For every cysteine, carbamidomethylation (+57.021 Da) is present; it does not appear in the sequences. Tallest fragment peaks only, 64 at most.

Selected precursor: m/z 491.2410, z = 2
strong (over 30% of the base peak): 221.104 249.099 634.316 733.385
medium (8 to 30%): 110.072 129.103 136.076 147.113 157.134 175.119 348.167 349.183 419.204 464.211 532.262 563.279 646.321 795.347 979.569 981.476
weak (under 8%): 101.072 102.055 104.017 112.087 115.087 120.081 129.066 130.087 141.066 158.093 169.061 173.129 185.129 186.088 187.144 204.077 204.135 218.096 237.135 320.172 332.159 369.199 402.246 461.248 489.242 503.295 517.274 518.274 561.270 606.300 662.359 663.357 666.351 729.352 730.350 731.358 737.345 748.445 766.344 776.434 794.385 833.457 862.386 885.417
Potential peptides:
* (-17.03)-QHVAVDSSR, 99%
PTMs: cyclisation to pyroglutamate on the N-terminus; Explained intensity: 62%; Bond coverage: 6 of 8; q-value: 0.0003; From protein: Uncharacterized protein (Tb07.22O10.840, Q57XL0); Residues: 405-413; Protein's organism: Trypanosoma brucei; Measured neutral mass: 980.467 Da; Order taken from the database: Q1-H2
Assigned peaks: y_1 175.12 | y_3 349.18 | y_4 464.21 | y_5 563.28 | y_6 634.32 | y_7 733.39 | b_2 249.10 | b_3 348.17 | b_4 419.20 | b_5 518.27 | y_1-17 158.09 | y_3-17 332.16 | a_2 221.10 | a_3 320.17 | precursor 981.48 | HV internal 237.14 | immonium Q 101.07 | immonium H 110.07 | immonium R-17 112.09

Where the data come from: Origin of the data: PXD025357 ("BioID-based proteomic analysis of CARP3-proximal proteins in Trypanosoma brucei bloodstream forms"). Species: Trypanosoma brucei. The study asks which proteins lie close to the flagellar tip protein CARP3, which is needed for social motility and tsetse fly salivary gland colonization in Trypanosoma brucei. The sample: material: cells; time: bloodstream form. Proteolytic enzyme: trypsin. Tandem mass spectra were obtained on Q Exactive. The software merged each recognised isotope cluster into one peak at charge 1.